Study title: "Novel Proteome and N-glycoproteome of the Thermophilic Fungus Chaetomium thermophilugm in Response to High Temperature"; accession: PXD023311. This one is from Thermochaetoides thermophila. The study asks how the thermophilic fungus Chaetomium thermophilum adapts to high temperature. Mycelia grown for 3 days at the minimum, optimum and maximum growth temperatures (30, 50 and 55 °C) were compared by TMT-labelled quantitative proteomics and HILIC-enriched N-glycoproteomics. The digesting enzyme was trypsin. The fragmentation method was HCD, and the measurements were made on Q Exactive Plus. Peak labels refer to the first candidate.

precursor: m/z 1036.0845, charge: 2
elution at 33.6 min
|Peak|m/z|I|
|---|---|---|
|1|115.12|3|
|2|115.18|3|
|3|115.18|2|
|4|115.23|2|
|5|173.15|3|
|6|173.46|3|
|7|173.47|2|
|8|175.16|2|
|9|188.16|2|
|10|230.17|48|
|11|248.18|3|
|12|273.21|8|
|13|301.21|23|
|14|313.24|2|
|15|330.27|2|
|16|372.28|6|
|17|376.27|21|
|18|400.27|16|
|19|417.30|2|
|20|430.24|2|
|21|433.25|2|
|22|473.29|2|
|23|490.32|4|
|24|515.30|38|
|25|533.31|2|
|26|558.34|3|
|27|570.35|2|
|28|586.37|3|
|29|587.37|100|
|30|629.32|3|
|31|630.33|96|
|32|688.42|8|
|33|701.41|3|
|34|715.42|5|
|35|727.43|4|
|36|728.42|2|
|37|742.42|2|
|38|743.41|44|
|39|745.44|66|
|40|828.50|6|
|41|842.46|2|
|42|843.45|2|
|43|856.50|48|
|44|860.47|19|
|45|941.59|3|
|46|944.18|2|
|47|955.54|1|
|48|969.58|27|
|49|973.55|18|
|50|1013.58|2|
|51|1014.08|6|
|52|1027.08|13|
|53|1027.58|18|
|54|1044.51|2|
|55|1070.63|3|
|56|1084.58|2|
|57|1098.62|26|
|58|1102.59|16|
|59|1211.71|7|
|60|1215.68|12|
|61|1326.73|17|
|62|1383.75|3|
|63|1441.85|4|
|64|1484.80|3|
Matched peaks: 376.27 y1, 490.32 y2, 587.37 y3, 688.42 y4, 745.44 y5, 860.47 y6, 973.55 y7, 1102.59 y8, 1215.68 y9, 1441.85 y11, 301.21 b1, 400.27 b2, 515.30 b3, 630.33 b4, 743.41 b5, 856.50 b6, 969.58 b7, 1098.62 b8, 1211.71 b9, 1326.73 b10, 1383.75 b11, 1484.80 b12, 473.29 y2-NH3, 570.35 y3-NH3, 727.43 y5-H2O, 842.46 y6-H2O, 843.45 y6-NH3, 955.54 y7-H2O, 1084.58 y8-H2O, 273.21 a1, 372.28 a2, 715.42 a5, 828.50 a6, 941.59 a7, 1070.63 a8, 1027.08 parent-H2O^2+, 1027.58 parent-NH3^2+, 230.17 whole tag
Match: (tmt)-AVDDILLELDGTPNK(tmt), confident
Theoretical neutral mass: 2070.1614 Da
Explained intensity: 92%
Bond coverage: 14 of 14
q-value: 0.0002
Protein: Enolase (CTHT_0067300, G0SGR6)
Organism: Chaetomium thermophilum
Measured neutral mass: 2070.154 Da
Residues whose order the peaks leave open: none